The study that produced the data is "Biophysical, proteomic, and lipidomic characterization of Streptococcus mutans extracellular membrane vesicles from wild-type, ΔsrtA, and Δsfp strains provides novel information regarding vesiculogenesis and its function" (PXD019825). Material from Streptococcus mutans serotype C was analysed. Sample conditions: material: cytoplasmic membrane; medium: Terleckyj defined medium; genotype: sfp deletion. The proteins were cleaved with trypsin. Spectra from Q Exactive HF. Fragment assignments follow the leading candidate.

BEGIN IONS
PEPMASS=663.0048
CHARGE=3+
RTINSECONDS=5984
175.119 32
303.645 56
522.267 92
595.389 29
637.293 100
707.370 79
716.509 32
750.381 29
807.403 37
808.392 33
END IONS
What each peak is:
y1 175.119
y4 522.267
y5 637.293
b6 707.370
y6 750.381
y7 807.403
Possible peptides: {"EHVDLIMLGATGLN(deam)AFER": "very likely, 90%"}
Modified residues: deamidation on N14
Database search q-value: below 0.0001
Organism: Streptococcus mutans